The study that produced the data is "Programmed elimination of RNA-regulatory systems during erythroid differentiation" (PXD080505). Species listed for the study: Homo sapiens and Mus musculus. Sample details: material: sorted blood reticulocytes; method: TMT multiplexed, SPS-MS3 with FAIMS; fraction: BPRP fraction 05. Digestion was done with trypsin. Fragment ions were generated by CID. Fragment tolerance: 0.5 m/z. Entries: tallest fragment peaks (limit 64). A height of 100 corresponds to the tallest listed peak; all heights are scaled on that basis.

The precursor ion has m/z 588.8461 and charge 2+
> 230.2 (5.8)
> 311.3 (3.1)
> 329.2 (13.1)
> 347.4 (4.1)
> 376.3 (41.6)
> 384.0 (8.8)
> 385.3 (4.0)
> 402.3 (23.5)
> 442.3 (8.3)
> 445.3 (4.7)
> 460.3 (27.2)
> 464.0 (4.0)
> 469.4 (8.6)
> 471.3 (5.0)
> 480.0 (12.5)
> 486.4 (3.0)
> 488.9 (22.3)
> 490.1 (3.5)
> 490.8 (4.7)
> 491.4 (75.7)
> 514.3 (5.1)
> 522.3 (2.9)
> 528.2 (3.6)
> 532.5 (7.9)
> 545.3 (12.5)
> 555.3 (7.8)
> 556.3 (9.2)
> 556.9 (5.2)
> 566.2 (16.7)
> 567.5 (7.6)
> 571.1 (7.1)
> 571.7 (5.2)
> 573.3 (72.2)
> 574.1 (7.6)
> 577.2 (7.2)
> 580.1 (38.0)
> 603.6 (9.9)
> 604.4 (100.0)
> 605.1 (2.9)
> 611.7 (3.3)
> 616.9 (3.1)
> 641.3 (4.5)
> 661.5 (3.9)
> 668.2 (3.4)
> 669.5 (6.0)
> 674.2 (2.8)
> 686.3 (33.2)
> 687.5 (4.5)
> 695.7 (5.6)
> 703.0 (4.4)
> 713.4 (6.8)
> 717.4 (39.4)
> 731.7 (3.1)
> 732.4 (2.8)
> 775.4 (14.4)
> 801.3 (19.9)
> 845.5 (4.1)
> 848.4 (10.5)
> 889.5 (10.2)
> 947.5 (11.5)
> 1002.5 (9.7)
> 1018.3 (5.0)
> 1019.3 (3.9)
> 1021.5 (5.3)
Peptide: LSQMILDK[TMT6plex]
Est. probability: 99%
Monoisotopic mass: 1175.6787 Da | Share of listed intensity explained: 68% | Order not shown by the fragments: L1-S2
Matched peaks:
> 230.2 (5.8) "?"
> 311.3 (3.1) "b3-H2O"
> 329.2 (13.1) "b3"
> 347.4 (4.1) "?"
> 376.3 (41.6) "y1"
> 384.0 (8.8) "?"
> 385.3 (4.0) "?"
> 402.3 (23.5) "?"
> 442.3 (8.3) "b4-H2O"
> 445.3 (4.7) "?"
> 460.3 (27.2) "b4"
> 464.0 (4.0) "?"
> 469.4 (8.6) "?"
> 471.3 (5.0) "?"
> 480.0 (12.5) "y6-H2O++"
> 486.4 (3.0) "?"
> 488.9 (22.3) "y6++"
> 490.1 (3.5) "?"
> 490.8 (4.7) "?"
> 491.4 (75.7) "y2"
> 514.3 (5.1) "?"
> 522.3 (2.9) "?"
> 528.2 (3.6) "?"
> 532.5 (7.9) "?"
> 545.3 (12.5) "a5"
> 555.3 (7.8) "b5-H2O"
> 556.3 (9.2) "b5-NH3"
> 556.9 (5.2) "?"
> 566.2 (16.7) "?"
> 567.5 (7.6) "?"
> 571.1 (7.1) "?"
> 571.7 (5.2) "?"
> 573.3 (72.2) "b5"
> 574.1 (7.6) "b5 iso1"
> 577.2 (7.2) "?"
> 580.1 (38.0) "parent-H2O++"
> 603.6 (9.9) "?"
> 604.4 (100.0) "y3"
> 605.1 (2.9) "?"
> 611.7 (3.3) "?"
> 616.9 (3.1) "?"
> 641.3 (4.5) "?"
> 661.5 (3.9) "?"
> 668.2 (3.4) "?"
> 669.5 (6.0) "b6-NH3"
> 674.2 (2.8) "?"
> 686.3 (33.2) "b6"
> 687.5 (4.5) "b6 iso1"
> 695.7 (5.6) "?"
> 703.0 (4.4) "?"
> 713.4 (6.8) "?"
> 717.4 (39.4) "y4"
> 731.7 (3.1) "?"
> 732.4 (2.8) "?"
> 775.4 (14.4) "?"
> 801.3 (19.9) "b7"
> 845.5 (4.1) "?"
> 848.4 (10.5) "y5"
> 889.5 (10.2) "?"
> 947.5 (11.5) "?"
> 1002.5 (9.7) "?"
> 1018.3 (5.0) "?"
> 1019.3 (3.9) "?"
> 1021.5 (5.3) "?"